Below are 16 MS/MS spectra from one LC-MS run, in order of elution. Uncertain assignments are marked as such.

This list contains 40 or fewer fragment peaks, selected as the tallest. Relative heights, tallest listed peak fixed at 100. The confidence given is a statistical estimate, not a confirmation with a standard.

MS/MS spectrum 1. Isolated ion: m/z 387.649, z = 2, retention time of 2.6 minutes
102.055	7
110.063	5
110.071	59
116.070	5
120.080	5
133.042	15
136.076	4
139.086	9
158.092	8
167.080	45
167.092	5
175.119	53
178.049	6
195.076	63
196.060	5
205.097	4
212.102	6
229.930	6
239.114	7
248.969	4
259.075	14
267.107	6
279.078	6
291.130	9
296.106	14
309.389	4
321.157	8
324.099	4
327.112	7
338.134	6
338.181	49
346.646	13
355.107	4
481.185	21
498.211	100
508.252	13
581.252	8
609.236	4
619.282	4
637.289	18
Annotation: no ion series assigned
Candidates: unknown

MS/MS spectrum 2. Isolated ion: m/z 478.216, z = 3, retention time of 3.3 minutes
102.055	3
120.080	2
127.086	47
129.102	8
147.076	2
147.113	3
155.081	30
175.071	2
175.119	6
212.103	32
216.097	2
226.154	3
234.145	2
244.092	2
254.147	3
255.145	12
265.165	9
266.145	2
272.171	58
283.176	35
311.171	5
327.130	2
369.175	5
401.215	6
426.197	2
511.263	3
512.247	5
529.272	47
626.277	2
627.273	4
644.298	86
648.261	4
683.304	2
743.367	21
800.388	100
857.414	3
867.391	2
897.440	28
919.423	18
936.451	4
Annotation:
102.055  imm E
120.080  imm F
129.102  y1-H2O
147.076  a2
147.113  y1
175.071  b2
857.414  y7
Candidates:
  SSEANSPAHEEFK	good, 90%
Mods: none | Molecular formula: C60H89N17O24
Probably mixed in: GPGVDQEPR, charge 2, m/z 477.74; its peaks: b2 155.081, y1 175.119, b3 212.103, y2 272.171, b4 311.171, y3 401.215, b5 426.197, y4 529.272, y5 644.298, b7 683.304, y6 743.367, y7 800.388, y8 897.440

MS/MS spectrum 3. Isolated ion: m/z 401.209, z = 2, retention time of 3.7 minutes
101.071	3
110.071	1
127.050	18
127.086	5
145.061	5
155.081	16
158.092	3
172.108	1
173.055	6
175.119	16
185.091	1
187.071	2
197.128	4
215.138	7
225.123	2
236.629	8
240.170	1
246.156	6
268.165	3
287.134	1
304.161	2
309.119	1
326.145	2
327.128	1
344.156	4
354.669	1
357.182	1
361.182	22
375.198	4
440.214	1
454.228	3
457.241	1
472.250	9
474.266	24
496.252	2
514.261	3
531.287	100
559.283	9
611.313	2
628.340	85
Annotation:
158.092  y1-NH3
175.119  y1
215.138  a2
225.123  b2-H2O
236.629  y4²⁺
246.156  y2
375.198  y3
472.250  y4
559.283  y5
Candidates:
  ELSPEAR	firm, 99%
Mods: none | Molecular formula: C33H56N10O13

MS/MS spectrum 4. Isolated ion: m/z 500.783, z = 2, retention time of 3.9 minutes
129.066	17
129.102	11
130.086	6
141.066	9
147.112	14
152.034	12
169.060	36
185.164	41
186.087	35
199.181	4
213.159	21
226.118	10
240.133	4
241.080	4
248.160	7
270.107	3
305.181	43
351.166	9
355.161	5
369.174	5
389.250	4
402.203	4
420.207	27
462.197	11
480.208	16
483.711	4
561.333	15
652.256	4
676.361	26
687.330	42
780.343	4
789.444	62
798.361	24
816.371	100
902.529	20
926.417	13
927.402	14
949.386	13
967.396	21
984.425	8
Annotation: no ion series assigned
Candidates: no confident match

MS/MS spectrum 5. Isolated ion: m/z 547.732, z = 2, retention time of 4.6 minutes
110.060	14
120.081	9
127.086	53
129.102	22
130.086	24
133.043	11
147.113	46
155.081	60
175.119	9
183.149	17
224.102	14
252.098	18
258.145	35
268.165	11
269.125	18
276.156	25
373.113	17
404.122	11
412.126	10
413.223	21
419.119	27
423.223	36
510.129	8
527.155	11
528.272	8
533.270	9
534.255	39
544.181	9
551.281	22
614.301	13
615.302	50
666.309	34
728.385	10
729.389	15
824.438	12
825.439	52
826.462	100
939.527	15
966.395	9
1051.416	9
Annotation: no ion series assigned
Candidates: unassigned

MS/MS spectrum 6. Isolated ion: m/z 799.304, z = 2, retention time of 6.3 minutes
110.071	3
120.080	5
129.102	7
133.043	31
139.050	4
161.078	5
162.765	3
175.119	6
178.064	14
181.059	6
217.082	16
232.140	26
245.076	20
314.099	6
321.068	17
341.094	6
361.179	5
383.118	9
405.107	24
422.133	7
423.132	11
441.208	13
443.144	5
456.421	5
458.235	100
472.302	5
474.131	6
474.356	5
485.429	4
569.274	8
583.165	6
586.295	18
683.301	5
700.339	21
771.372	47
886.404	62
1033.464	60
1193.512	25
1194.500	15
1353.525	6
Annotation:
120.080  imm F
133.043  imm C(cam)
175.119  y1
217.082  a2
232.140  y2
245.076  b2
321.068  C(cam)C(cam) internal
361.179  y3
405.107  b3
423.132  C(cam)FD internal
441.208  y4-NH3
458.235  y4
569.274  y5-NH3
583.165  C(cam)C(cam)FD internal
586.295  y5
683.301  y6-NH3
700.339  y6
771.372  y7
886.404  y8
1033.464  y9
1193.512  y10
1353.525  y11
Candidates:
  DEC(cam)C(cam)FDANQPEGR	firm, 99%
Mods: carbamidomethylation on C3 and carbamidomethylation on C4 | Molecular formula: C62H92N20O26S2

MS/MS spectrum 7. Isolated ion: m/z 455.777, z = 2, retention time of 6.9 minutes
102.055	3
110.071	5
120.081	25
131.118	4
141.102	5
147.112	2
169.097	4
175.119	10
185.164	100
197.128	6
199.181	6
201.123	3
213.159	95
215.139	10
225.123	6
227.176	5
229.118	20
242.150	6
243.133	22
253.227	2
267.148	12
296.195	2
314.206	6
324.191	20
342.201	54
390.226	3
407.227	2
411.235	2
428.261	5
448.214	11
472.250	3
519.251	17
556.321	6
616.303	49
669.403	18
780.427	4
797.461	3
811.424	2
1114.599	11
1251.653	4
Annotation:
175.119  y1
225.123  b2-NH3
242.150  b2
411.235  y4-NH3
428.261  y4
556.321  y5
669.403  y6
797.461  y7
Candidates:
  IQLQGPVR	good, 90%
Mods: none | Molecular formula: C40H71N13O11

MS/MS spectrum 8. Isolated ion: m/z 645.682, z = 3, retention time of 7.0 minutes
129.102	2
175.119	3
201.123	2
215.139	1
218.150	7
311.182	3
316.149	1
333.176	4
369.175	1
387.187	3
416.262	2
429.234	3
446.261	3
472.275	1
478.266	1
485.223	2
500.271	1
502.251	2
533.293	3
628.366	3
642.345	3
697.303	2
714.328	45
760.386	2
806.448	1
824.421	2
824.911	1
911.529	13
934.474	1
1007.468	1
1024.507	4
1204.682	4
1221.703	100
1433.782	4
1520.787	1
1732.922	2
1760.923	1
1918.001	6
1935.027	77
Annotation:
175.119  y1
311.182  PGR internal
416.262  y3
485.223  b4-NH3
502.251  b4
697.303  b6-NH3
714.328  b6
760.386  b14²⁺
824.421  b15²⁺
911.529  y8
1007.468  b9-NH3
1024.507  b9
1204.682  y11-NH3
1221.703  y11
1433.782  y13
1732.922  a16
1760.923  b16
1935.027  p
Candidates:
  (pyro)-QPHRPDPGRPVGLEQLR	good, 90%
Mods: cyclisation to pyroglutamate on the N-terminus | Molecular formula: C84H135N29O24

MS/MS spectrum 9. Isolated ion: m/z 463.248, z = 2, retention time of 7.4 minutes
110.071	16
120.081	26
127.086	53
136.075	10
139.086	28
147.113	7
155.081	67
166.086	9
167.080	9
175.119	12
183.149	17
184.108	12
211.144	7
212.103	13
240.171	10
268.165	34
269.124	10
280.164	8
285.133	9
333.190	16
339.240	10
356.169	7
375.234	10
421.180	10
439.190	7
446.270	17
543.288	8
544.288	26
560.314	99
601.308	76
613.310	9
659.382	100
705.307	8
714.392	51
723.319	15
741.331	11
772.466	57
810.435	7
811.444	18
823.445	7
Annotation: no ion series assigned
Candidates: unidentified

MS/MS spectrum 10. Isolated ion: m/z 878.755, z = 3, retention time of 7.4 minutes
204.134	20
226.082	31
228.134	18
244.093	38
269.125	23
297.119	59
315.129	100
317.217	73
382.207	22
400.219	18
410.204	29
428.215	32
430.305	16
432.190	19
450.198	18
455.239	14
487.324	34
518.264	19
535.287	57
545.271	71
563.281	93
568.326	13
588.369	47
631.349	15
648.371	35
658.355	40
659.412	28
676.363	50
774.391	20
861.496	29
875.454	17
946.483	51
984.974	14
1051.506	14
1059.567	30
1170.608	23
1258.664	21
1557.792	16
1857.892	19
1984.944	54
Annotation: no ion series assigned
Candidates: no peptide assigned

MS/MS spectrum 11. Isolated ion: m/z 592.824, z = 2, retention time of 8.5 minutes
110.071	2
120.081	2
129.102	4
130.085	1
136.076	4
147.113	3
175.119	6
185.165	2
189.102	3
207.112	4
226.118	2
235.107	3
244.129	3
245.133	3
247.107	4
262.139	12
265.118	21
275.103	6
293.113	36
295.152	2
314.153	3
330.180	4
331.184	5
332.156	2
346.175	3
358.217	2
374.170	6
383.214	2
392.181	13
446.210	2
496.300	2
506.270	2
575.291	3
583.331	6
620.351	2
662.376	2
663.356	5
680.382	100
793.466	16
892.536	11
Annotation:
110.071  imm H
136.076  imm Y
175.119  y1
265.118  a2
275.103  b2-H2O
293.113  b2
295.152  y2-NH3
374.170  b3-H2O
383.214  y3
392.181  b3
496.300  y4
506.270  PSLAH internal
583.331  y5
662.376  y6-H2O
663.356  y6-NH3
680.382  y6
793.466  y7
892.536  y8
Candidates:
  EYVIPSLAHR	firm, 99%
Mods: none | Molecular formula: C54H85N15O15

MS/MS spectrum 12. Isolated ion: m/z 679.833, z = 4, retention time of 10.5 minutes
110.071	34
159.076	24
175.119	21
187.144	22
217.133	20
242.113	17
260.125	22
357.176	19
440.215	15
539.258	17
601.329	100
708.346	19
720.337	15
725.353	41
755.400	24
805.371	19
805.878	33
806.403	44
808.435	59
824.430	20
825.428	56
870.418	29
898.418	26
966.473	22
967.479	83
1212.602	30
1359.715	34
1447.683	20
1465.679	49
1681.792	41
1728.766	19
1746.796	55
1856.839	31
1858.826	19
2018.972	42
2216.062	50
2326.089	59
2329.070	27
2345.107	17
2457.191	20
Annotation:
110.071  imm H
159.076  b2
175.119  y1
242.113  b3-H2O
260.125  b3
357.176  LQD internal
601.329  y5
805.371  y14²⁺
805.878  y14²⁺+i
825.428  b8-NH3
898.418  y7
1447.683  y12-H2O
1465.679  y12
1746.796  y15
1856.839  y16-H2O
2216.062  y19
2326.089  y20-H2O
2457.191  y21
Candidates:
  TGTLQDLIQHGSPINNEC(cam)HPSLER	good, 90%
Mods: carbamidomethylation on C18 | Molecular formula: C113H182N36O40S

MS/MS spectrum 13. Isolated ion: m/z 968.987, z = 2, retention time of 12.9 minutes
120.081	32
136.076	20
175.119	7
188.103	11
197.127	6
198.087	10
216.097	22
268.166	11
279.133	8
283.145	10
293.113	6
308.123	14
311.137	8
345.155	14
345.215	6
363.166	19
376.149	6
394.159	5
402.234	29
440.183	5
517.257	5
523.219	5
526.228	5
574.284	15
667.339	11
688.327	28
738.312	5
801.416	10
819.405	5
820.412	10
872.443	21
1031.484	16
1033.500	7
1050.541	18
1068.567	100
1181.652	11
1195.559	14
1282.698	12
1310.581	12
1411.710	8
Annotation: no ion series assigned
Candidates: not identified

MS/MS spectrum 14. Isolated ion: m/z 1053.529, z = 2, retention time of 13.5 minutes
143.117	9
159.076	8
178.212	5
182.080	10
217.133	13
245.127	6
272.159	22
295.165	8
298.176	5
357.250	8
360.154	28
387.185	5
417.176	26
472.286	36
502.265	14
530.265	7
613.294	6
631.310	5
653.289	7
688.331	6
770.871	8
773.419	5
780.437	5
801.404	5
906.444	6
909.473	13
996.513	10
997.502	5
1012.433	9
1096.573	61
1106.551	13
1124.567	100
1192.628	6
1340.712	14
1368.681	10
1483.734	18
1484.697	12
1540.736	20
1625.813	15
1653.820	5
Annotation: no ion series assigned
Candidates: no peptide assigned

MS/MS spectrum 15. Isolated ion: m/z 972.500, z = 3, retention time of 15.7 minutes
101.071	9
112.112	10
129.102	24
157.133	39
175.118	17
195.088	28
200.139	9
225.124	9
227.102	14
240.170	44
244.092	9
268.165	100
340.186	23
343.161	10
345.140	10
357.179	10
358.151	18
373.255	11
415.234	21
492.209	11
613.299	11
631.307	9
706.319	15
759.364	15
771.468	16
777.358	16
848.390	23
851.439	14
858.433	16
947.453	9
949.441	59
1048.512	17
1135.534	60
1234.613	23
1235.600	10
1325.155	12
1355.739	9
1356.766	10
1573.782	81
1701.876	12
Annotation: no ion series assigned
Candidates: no reliable match

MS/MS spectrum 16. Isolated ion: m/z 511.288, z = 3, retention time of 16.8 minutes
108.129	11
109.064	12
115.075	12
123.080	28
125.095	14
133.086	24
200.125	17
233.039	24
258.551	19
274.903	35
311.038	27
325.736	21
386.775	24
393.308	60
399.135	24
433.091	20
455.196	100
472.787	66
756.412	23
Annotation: no ion series assigned
Candidates: not identified

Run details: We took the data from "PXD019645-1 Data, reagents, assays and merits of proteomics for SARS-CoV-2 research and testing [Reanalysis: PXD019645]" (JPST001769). Enzyme used for proteolysis: trypsin. Measured on Orbitrap Fusion Lumos.